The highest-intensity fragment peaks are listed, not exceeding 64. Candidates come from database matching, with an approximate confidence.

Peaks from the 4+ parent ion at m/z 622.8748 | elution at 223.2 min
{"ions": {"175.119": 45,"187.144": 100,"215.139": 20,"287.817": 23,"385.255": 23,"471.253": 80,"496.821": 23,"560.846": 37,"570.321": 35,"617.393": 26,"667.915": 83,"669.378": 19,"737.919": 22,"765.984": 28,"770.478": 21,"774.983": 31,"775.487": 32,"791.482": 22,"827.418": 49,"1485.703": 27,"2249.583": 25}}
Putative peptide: KAN[Deamidated]GVVQELTLTLQALGLPRPLR - strong, 85%
PTMs: deamidation on N3 | Theoretical neutral mass: 2487.4537 Da | Precursor error: +6.6 ppm | Explained intensity: 82% | Taxon: Mus musculus | Order not shown by the fragments: K1-V5, Q7-E8, T10-L11, A15-R20, P21-L22
Assignments: y1 (175.119); int. LT-CO (187.144); int. LT (215.139); y3 (385.255); b5 (471.253); y9^2 (496.821); y10^2 (560.846); b6 (570.321); y11^2 (617.393); y12^2 (667.915); y14-H2O^2 (765.984); y14^2 (774.983); y14^2 isotope (775.487); y7-NH3 (791.482); b8 (827.418)

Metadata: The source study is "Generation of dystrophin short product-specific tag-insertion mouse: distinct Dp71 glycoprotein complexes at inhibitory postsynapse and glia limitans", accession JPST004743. The sample derives from Mus musculus. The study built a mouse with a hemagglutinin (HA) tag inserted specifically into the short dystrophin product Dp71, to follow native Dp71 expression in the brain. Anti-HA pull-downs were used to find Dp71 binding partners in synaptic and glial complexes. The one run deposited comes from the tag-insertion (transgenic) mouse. Proteolysis was carried out with trypsin. Which instrument and fragmentation? Q Exactive and HCD.